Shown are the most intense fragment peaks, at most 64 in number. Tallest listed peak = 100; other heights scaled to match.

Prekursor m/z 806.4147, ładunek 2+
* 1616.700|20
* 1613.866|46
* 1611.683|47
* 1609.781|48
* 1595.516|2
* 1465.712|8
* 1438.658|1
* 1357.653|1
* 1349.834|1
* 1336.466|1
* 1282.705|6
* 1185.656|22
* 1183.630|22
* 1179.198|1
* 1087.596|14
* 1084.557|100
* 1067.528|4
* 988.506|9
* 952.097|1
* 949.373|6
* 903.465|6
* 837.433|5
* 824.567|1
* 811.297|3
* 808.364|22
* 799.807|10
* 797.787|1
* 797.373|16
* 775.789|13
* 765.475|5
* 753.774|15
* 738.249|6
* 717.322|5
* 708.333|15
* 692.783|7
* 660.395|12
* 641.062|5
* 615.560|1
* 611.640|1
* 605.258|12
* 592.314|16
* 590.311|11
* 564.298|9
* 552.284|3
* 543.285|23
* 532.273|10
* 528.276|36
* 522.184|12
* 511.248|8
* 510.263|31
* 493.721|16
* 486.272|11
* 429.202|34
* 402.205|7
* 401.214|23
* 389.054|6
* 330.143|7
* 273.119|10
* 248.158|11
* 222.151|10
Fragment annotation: 248.158 y2 +TK | 590.311 y5 +VNE | 1084.557 y11 | 1183.630 y12 +V | 592.314 y12++ | 1282.705 y13 +V | 273.119 b3 +SAN | 330.143 b4 +G | 429.202 b5 +V | 528.276 b6 +V | 1465.712 b16 | 401.214 y8-H2O++ | 1067.528 y11-NH3 | 510.263 b6-H2O | 511.248 b6-NH3
Candidates, best first:
* SANGVVPAPTGAVNETK [good, 90%]
PTMs: none
Explained intensity: 40%
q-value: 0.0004
Precursor neutral mass: 1610.815 Da
Specificity: one end was not made by the enzyme

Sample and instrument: The biological source of the sample is Periconia digitata. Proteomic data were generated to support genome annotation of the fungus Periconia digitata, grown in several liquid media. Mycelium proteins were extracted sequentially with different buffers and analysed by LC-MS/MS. Proteins were proteolysed with trypsin. Recorded on timsTOF Pro.